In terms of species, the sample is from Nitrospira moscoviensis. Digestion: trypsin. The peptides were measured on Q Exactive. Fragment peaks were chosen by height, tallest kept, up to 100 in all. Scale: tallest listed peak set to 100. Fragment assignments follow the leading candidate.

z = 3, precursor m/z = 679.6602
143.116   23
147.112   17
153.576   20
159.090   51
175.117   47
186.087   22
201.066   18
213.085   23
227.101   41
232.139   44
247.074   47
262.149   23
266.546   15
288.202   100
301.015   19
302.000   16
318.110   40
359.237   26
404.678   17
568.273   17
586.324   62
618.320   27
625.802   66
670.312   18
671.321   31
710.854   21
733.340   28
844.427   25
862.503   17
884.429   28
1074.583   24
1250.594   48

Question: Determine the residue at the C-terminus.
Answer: Arginine, i.e. R.

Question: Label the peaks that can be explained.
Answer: y1 at 175.117, y2 at 262.149, y5 at 618.320, y6 at 733.340, y10 at 1250.594, y10 2+ at 625.802, y12 2+ at 710.854, b2 at 247.074, b3 at 318.110, b8 at 884.429, y9-H2O 2+ at 568.273, internal-PE at 227.101, W immonium at 159.090

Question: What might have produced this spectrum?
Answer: MDAWIGLPEYKDNLESR (99%)

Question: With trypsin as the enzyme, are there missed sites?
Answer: The missed-cleavage count is 1, with no cut after K11.

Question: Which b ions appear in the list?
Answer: b2, b3 and b8.

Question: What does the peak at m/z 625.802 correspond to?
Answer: At m/z 625.802: y10 2+, corresponding to the last 10 residues (PEYKDNLESR), charge 2+.

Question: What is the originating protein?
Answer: Putative phytochrome sensor protein (NITMOv2_0464, A0A0K2G7K2), residues 404 to 420.